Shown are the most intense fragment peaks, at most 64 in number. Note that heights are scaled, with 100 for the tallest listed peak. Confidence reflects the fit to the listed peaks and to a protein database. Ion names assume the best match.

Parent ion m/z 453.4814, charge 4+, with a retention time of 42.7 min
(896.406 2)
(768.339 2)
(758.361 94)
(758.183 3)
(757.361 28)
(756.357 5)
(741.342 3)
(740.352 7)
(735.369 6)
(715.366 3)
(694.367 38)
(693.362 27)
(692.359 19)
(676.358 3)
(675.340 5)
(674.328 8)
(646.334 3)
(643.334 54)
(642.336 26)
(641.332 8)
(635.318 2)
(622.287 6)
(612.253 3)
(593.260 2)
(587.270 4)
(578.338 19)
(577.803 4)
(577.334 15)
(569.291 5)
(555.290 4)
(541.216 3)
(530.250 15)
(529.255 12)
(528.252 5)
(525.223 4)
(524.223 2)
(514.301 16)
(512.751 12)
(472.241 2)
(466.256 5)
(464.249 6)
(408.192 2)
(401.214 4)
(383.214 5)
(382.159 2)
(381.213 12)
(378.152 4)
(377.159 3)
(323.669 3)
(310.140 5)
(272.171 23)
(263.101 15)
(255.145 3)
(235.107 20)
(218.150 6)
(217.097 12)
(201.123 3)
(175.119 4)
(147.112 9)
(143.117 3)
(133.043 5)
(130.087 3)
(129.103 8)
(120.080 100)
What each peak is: [(175.119, "y1"), (272.171, "y2"), (401.214, "y3"), (514.301, "y4"), (674.328, "y5"), (472.241, "b4"), (587.270, "b5"), (715.366, "b6"), (512.751, "b9 2+"), (569.291, "b10 2+"), (255.145, "y2-NH3"), (133.043, "immonium C(cam)")]
Proposed peptides: {"KLDDDKPPDIC[+57.0215]LEPR": "90%"}
Formula: C77H127N21O27S | Precursor error: +1.9 ppm | Share of listed intensity explained: 12% | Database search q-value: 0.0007 | Measured neutral mass: 1809.896 Da

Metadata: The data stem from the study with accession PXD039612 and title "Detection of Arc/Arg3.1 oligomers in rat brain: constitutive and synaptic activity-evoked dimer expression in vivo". Sample: Rattus norvegicus. Enzymatic digestion was performed using trypsin. Recorded with HCD fragmentation (instrument: Orbitrap Exploris 480).